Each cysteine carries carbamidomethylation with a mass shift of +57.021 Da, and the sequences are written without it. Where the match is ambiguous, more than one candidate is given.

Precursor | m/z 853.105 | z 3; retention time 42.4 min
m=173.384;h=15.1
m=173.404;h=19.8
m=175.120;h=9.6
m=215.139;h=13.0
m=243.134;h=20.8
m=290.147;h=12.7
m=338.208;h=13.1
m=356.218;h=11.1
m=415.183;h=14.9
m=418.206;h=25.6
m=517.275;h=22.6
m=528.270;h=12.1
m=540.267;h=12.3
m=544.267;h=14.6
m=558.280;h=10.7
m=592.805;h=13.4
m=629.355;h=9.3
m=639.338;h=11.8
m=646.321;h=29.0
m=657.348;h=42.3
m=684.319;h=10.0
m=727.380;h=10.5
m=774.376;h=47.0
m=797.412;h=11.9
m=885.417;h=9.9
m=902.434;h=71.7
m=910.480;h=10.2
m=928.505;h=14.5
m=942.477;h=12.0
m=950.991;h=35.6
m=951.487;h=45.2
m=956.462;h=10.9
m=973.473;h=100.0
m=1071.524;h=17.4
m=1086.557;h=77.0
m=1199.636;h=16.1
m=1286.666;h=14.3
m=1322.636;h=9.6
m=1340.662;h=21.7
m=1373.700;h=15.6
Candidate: ELLSDVPTTDLSSILAQQQ[+0.9840]VQDR
Estimated probability: 95%
Modifications: deamidation on Q19
Molecular formula: C108H181N29O42
Matched intensity: 83%
Bonds covered: 17 of 22
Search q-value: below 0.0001
Protein: NAD-specific glutamate dehydrogenase (gdhB, A0A0D8FYP6)
Protein positions: 1489-1511
Observed mass: 2556.293 Da
Residues the ladder does not order: E1-L2, S4-D5, P7-D10
What each peak is: y8 = 973.473, y9 = 1086.557, y7 = 902.434, y6 = 774.376, y17^2 13C = 951.487, b6 = 657.348, y17^2 = 950.991, y5 = 646.321, y3 = 418.206, y4 = 517.275, b13-H2O = 1340.662, b2 = 243.134, b10 = 1071.524, y10 = 1199.636, y12 = 1373.700, int(PTTD) = 415.183, y11 = 1286.666, b3-H2O = 338.208, a2 = 215.139, y2 = 290.147, b5-H2O = 540.267, int(PTTDL) = 528.270, y17-NH3^2 = 942.477, b6-H2O = 639.338, b3 = 356.218, b5 = 558.280, y1 = 175.120, a6 = 629.355

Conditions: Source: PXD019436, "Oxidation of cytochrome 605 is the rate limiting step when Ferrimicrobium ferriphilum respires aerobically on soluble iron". Organism(s): Ferrimicrobium acidiphilum DSM 19497. Recorded for this sample: run type: fraction series; strain: DSM 19497; material: cells; fraction: basic reverse phase fraction 10. The peptides result from digestion with trypsin. The measurements used Orbitrap Fusion as the mass spectrometer and HCD for fragmentation.